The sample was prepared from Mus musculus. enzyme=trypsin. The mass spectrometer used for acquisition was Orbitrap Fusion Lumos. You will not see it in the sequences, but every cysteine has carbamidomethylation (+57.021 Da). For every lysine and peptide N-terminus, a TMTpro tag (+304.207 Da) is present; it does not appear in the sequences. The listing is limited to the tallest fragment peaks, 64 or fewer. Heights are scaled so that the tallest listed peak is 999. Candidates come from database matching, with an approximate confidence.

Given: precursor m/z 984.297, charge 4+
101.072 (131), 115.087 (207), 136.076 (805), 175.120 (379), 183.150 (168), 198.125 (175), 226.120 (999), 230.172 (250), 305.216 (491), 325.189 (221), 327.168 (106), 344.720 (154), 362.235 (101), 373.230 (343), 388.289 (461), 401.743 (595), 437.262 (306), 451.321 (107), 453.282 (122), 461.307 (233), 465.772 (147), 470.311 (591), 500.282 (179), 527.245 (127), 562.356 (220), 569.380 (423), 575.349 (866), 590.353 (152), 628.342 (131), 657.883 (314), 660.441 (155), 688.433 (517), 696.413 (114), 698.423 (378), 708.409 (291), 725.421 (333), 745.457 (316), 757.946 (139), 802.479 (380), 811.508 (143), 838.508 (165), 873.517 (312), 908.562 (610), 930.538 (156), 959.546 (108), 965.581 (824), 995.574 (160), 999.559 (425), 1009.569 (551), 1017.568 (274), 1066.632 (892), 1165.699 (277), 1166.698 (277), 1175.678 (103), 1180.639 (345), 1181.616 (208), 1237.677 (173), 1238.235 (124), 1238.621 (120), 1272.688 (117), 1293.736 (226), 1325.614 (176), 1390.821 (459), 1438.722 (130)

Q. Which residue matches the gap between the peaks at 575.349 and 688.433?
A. Gap: 113.084 | Match: leucine or isoleucine (L/I) | Residue mass: 113.084

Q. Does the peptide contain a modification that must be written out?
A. The answer is no.

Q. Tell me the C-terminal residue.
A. It is arginine (R).

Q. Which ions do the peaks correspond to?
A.
y1 +R: 175.120
y4 +PVV: 470.311
y5 +V: 569.380
y6 +E: 698.423
y7 +I: 811.508
y8 +P: 908.562
y9 +G: 965.581
y10 +T: 1066.632
y11 +V: 1165.699
y13 +PQ: 1390.821
b1 +G: 362.235
b2 +V: 461.307
b3 +N: 575.349
b4 +I: 688.433
b5 +G: 745.457
b6 +G: 802.479
b7 +A: 873.517
b8 +G: 930.538
b9 +S: 1017.568
b10 +Y: 1180.639
b14++: 1009.569
b19++: 1272.688
y4-NH3: 453.282
b9-H2O: 999.559
a4: 660.441
internal PQ-CO: 198.125
internal PQ: 226.120
internal PQV: 325.189
internal PQT: 327.168
internal PQTEA: 527.245
internal EK: 562.356
internal YEK: 725.421
internal IYEK: 838.508
Q immonium: 101.072
Y immonium: 136.076
intact tag: 305.216
y11 13C: 1166.698

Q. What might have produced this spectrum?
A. GVNIGGAGSYIYEKPQTEAPQVTGPIEVPVVR
Confidence: confident

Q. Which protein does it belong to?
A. Cysteine-rich protein 2 (Crip2, Q9DCT8), residues 66 to 97.

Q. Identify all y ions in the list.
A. y1, y4, y5, y6, y7, y8, y9, y10, y11 and y13.

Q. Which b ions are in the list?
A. b1, b2, b3, b4, b5, b6, b7, b8, b9, b10, b14 and b19.